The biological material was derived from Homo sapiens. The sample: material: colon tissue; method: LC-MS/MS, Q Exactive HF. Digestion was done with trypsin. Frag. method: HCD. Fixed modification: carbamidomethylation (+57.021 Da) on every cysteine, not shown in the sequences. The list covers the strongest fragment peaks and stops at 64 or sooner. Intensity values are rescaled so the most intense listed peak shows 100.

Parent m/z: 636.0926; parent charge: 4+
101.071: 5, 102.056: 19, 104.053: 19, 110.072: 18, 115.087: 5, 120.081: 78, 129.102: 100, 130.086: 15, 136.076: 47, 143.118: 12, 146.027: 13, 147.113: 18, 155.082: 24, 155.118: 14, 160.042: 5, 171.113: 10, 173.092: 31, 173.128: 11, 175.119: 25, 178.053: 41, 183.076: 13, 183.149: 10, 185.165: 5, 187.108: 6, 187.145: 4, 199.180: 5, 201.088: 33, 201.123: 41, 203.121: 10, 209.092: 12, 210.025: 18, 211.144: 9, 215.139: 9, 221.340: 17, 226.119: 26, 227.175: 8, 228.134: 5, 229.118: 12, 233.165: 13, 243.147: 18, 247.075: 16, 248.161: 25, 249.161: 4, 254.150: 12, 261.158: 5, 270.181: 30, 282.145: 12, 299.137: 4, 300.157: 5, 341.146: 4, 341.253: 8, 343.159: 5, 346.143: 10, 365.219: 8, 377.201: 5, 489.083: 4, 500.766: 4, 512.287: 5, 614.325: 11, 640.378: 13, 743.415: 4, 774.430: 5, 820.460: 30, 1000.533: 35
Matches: {"EAVMDINKPGPLFKPENGLLETK via the M+1 peak": "90%"}
Modifications: none
Molecular formula: C114H186N28O35S
Calculated mass: 2539.3356 Da
Protein match: Vitamin K-dependent protein S (PROS1, P07225)
Position in protein: 402-424
Species: Homo sapiens
Fragment annotation: a1 (102.056) | imm M (104.053) | imm F (120.081) | y1-H2O (129.102) | y1-NH3 (130.086) | y1 (147.113) | a2 (173.092) | b2-H2O (183.076) | b2 (201.088) | y2 (248.161) | b3-H2O (282.145) | b3 (300.157) | int PEN (341.146) | int DIN (343.159) | int VMD (346.143) | int PGPL (365.219) | y3 (377.201) | y9++ (500.766) | int PGPLF (512.287) | int PGPLFK (640.378) | y13++ (743.415) | y7 (774.430) | y15++ (820.460) | y9 (1000.533)